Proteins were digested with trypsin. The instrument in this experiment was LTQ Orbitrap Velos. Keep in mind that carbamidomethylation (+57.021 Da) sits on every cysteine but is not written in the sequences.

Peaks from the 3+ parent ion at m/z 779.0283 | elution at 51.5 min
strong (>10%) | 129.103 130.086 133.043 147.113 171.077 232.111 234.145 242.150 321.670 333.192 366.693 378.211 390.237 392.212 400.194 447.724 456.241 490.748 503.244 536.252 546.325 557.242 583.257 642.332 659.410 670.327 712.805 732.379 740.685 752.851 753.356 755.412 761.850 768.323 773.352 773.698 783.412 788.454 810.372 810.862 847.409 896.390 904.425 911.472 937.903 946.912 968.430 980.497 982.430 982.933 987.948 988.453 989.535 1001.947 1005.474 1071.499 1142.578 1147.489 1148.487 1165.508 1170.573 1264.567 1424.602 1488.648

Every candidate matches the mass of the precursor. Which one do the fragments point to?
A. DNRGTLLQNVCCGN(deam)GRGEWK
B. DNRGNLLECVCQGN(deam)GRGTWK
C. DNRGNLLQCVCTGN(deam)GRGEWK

C fits best. Compare the matched b and y ions: 8 for A, 7 for B and 24 for C.

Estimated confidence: 0.99
Peak labels:
* 129.103 = y1-H2O
* 130.086 = y1-NH3
* 133.043 = Imm-C(cam)
* 147.113 = y1
* 242.150 = int(LQ)
* 333.192 = y2
* 366.693 = y6++
* 392.212 = b7++
* 400.194 = int(GRGE)
* 447.724 = b8-NH3++
* 456.241 = b8++
* 503.244 = y9++
* 536.252 = b9++
* 557.242 = b5
* 583.257 = y10++
* 642.332 = a6
* 670.327 = b6
* 712.805 = y12++
* 732.379 = y6
* 740.685 = y19+++
* 755.412 = a7
* 768.323 = y13-NH3++
* 773.352 = parent-NH3+++
* 783.412 = b7
* 847.409 = y7
* 904.425 = y8
* 911.472 = b8
* 988.453 = y9-NH3
* 1001.947 = b18++
* 1005.474 = y9
* 1071.499 = b9
* 1142.578 = a10
* 1147.489 = y10-H2O
* 1148.487 = y10-NH3
* 1165.508 = y10
* 1170.573 = b10
* 1264.567 = y11
* 1424.602 = y12
* 1488.648 = b13